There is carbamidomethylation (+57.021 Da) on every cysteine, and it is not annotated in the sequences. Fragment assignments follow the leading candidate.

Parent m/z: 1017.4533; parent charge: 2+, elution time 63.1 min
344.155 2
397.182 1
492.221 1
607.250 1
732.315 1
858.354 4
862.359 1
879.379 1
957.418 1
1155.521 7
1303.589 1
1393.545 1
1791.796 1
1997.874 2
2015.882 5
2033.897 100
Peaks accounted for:
- y4, 492.221
- y5 +D, 607.250
- y8 +GGH, 858.354
- y9 +V, 957.418
- y11 +PT, 1155.521
- y17, 1791.796
- b3 +NQT, 344.155
- b7, 732.315
- b8 +F, 879.379
- b4-H2O, 397.182
- b8-NH3, 862.359
- precursor, 2033.897
Best hit: NQTASTEFPTVGGHDAMDR
Certainty: highly likely
Formula: C83H128N26O32S; Precursor error: +0.6 ppm; Source protein: Outer membrane protein beta-barrel domain-containing protein (BKM63_07515, A0A1J7CAI1); Protein positions: 38-56; Observed mass: 2032.892 Da; Specificity: one end was not made by the enzyme; Order taken from the database: N1-Q2, A4-E7, P9-T10, G12-H14, A16-R19

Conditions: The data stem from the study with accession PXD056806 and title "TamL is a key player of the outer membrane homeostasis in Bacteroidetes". organism=Flavobacterium johnsoniae. Conditions of this sample: medium: CYE medium. Digestion: trypsin. Data were collected on timsTOF Pro.